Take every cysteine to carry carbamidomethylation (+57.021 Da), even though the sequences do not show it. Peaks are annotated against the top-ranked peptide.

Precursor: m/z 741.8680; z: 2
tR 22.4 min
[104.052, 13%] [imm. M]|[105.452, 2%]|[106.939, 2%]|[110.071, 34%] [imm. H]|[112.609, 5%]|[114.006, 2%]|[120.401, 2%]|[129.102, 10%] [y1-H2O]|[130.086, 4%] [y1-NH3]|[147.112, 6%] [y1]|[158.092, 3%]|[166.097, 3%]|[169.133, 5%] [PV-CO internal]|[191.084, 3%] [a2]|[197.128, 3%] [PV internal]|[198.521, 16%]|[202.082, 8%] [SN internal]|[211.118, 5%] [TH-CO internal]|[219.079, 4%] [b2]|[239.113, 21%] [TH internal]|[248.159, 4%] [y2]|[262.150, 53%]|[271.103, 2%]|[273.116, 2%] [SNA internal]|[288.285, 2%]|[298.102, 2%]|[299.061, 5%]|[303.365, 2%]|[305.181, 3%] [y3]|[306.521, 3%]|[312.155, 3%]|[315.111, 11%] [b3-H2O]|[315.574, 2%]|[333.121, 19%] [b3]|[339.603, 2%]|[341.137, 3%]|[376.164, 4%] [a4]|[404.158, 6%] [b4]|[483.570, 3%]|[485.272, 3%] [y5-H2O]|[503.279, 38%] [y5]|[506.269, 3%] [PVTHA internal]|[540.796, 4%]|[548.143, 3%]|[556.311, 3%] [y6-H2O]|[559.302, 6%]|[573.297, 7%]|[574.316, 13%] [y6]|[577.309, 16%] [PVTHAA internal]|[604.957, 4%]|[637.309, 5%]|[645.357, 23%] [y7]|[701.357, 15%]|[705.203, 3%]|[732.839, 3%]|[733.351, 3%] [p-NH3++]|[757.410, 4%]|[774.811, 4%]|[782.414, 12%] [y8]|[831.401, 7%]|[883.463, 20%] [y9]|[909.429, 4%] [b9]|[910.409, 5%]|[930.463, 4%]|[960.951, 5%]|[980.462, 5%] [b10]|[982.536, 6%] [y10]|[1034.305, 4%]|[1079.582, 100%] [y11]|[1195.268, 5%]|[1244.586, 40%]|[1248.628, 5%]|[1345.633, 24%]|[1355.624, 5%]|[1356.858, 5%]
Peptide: MSNAPVTHAAPTGTK, probability 0.99
Molecular formula: C62H103N19O21S
Precursor error: -5.5 ppm
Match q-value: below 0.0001

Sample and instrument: Taxonomy: Schistosoma mansoni. Recorded for this sample: material: esophageal fragment of adult worm; time: adult, 45 days after mouse infection. Digestion protease: trypsin. Acquired on Q Exactive HF.